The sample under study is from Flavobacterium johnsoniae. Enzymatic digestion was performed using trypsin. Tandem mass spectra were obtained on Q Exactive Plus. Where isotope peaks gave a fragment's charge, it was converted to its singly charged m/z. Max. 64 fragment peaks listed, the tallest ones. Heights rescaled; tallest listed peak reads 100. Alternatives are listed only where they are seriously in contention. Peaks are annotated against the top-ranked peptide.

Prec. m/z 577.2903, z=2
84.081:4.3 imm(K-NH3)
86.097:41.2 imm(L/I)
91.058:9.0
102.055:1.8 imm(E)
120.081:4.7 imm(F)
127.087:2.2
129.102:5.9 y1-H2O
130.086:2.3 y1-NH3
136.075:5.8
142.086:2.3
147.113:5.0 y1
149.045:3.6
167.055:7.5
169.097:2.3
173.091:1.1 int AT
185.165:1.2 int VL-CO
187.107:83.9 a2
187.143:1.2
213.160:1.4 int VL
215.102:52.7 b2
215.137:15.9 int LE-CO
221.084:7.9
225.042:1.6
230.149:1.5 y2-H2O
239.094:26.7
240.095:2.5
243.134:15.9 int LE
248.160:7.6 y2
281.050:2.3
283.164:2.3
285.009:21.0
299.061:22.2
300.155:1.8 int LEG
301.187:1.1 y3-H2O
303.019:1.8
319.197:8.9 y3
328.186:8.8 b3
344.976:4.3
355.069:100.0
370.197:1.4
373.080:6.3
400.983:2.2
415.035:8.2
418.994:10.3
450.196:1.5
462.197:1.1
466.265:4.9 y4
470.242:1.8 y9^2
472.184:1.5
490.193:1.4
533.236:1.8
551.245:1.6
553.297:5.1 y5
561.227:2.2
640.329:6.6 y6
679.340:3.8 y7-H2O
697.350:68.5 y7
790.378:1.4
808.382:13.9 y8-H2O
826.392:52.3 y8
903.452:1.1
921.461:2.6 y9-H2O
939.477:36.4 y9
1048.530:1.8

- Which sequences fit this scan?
  DVLEGSSFATK (prob. 0.99)

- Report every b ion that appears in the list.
  b2 and b3.

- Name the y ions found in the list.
  y1, y2, y3, y4, y5, y6, y7, y8 and y9.

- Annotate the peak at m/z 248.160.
  m/z 248.160 is assigned as y2, that is, the last 2 residues (TK), charge 1+.